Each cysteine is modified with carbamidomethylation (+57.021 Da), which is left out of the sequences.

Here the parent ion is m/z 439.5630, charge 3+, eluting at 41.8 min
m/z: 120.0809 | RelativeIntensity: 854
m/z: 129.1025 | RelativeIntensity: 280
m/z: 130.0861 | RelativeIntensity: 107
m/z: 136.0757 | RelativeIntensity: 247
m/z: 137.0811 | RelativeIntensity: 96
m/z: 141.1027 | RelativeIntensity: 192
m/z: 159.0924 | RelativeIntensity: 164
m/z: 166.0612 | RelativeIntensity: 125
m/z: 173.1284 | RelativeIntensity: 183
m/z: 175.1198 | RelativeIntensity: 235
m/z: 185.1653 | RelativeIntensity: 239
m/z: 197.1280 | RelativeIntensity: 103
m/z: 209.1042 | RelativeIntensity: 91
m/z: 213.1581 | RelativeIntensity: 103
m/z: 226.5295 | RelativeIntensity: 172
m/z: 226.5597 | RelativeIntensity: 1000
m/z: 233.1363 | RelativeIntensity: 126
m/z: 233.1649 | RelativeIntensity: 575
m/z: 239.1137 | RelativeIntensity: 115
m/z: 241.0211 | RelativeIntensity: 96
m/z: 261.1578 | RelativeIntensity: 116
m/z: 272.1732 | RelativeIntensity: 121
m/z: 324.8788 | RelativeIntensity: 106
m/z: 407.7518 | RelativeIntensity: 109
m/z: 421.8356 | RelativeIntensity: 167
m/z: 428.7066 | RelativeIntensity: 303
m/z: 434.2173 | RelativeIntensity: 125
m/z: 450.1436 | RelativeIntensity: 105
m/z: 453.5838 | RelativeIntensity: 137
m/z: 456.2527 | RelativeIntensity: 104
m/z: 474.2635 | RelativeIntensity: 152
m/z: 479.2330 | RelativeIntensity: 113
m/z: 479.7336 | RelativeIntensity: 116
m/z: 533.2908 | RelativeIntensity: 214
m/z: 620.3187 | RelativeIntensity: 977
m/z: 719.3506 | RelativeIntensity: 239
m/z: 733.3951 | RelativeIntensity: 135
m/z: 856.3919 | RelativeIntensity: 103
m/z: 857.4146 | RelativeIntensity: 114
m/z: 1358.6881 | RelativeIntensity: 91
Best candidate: IVFTHADFNPR [very strong]
Modified residues: none; Share of listed intensity explained: 29%; Bonds covered: 7 of 10
Peak annotations:
- immonium F, 120.0809
- y1, 175.1198
- a2, 185.1653
- b2, 213.1581
- y2, 272.1732
- y7++, 428.7066
- y8++, 479.2330
- y8++ isotope, 479.7336
- y4, 533.2908
- y6, 719.3506

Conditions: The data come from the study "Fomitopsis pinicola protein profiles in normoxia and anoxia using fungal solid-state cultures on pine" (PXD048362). The sample derives from Fomitopsis pinicola. Proteins were digested with trypsin. Recorded on Orbitrap Exploris 480.